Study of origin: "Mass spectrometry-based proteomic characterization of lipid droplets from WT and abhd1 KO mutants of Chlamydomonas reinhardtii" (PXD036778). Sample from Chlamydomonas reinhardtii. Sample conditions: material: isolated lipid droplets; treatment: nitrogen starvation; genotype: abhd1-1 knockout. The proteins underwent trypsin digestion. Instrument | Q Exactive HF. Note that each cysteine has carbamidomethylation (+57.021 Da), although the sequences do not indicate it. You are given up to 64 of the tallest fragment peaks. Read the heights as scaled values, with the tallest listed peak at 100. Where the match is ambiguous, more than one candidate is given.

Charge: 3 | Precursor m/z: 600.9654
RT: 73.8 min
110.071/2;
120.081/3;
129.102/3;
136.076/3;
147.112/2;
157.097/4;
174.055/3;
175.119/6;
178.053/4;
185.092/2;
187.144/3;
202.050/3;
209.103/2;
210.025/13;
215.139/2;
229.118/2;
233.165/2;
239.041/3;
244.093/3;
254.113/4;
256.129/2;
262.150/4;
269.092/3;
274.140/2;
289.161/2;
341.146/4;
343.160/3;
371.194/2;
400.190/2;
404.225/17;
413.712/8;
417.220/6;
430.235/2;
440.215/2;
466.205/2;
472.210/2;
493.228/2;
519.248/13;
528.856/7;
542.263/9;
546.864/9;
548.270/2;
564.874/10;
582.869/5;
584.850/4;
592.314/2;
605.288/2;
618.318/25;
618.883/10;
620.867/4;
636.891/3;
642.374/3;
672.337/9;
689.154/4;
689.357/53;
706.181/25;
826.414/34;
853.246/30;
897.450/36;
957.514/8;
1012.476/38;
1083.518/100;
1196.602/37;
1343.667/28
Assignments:
  175.119 y1 +R
  262.150 y2 +S
  404.225 y4 +AA
  519.248 y5 +D
  618.318 y6 +V
  689.357 y7 +A
  826.414 y8 +H
  413.712 y8(2+)
  897.450 y9 +A
  1012.476 y10 +D
  1083.518 y11 +A
  542.263 y11(2+)
  1196.602 y12 +I
  1343.667 y13 +F
  672.337 y13(2+)
  185.092 b2 +PS
  605.288 b6
  254.113 b3-H2O
  341.146 b4-H2O
  440.215 b5-H2O
  157.097 a2
  209.103 int AH
  256.129 int SSV-H2O
  274.140 int SSV
  371.194 int IADA
  110.071 H immonium
  120.081 F immonium
Possible identities:
1. PSSSVFIADAHAVDAASR: very high
Chemical formula: C77H121N23O27; Theoretical neutral mass: 1799.8802 Da; Error: -3.2 ppm; Matched intensity: 70%; Backbone bonds with an ion: 13 of 17; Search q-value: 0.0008; Protein's organism: Chlamydomonas reinhardtii; Observed mass: 1799.874 Da; Residues the ladder does not order: P1-S2, S3-V5